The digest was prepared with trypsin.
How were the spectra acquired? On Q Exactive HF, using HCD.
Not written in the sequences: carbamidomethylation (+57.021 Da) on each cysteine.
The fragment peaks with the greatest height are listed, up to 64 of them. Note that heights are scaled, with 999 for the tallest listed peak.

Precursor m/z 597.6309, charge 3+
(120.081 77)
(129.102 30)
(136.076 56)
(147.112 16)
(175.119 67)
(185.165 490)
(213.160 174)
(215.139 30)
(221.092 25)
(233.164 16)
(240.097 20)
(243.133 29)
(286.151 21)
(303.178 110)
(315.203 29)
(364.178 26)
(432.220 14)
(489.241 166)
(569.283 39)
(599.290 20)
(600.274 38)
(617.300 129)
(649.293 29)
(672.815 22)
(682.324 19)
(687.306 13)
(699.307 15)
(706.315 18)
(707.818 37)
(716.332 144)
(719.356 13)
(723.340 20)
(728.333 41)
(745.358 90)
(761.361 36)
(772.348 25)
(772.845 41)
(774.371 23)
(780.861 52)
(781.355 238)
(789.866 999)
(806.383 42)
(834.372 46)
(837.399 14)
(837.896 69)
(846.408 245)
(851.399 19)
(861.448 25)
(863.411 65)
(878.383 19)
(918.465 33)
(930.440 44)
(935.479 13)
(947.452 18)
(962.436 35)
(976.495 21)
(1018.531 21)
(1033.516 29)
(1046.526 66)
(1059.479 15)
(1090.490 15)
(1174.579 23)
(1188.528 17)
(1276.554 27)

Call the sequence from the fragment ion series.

The precursor's neutral mass is 1789.871 Da, given m/z 597.6309 and charge 3+.

Series: y; read from: C-terminus; start: water plus a proton (19.018):
y1 175.119: +156.101 = R
y2 303.178: +128.059 = Q
y3 432.220: +129.042 = E
y4 489.241: +57.021 = G
y5 617.300: +128.059 = Q
y6 745.358: +128.058 = Q
y8 930.440: +185.082 = possibly A + N, or G + Q (order not shown)
y9 1059.479: +129.039 = E
y10 1188.528: +129.049 = E
The whole peptide (MH+) lies 602.35 above the last y ion, matching residues not identified by this step

b ions in order from the N-terminus, measured from a proton (1.007):
b2 213.160: +212.153 = possibly L/I + V (order not shown)
b 861.448: +648.288 = residues not identified by this step
b 918.465: +57.017 = G
b 1046.526: +128.061 = Q
b 1174.579: +128.053 = Q

b 213.160 plus y 1188.528 differs from the neutral mass plus two protons by 390.20 = residues not identified by this step

So far the sequence reads (212.153 Da)(390.20 Da)EEGQQQGEQR, with masses in place of the unread parts.

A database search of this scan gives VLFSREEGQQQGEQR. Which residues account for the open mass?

212.153 = VL (calculated 212.152)
390.20 = FSR (calculated 390.202)
Peptide mass: 1789.871 Da (calculated).

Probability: 0.99
What each peak is: y13++ = 789.866 | a2 = 185.165 | y14++ = 846.408 | y13-NH3++ = 781.355 | b2 = 213.160 | y4 = 489.241 | y12++ = 716.332 | y5 = 617.300 | y2 = 303.178 | y6 = 745.358 | Imm-F = 120.081 | y14-NH3++ = 837.896 | y1 = 175.119 | b9 = 1046.526 | y13-H2O++ = 780.861 | y8 = 930.440 | y6-NH3 = 728.333 | y5-NH3 = 600.274 | y12-NH3++ = 707.818 | b8 = 918.465 | y6-H2O++ = 364.178 | b7 = 861.448 | b10 = 1174.579 | y11++ = 672.815 | y2-NH3 = 286.151 | a9 = 1018.531 | y5-H2O = 599.290 | y10 = 1188.528 | y9 = 1059.479 | y14-H2O++ = 837.399 | y3 = 432.220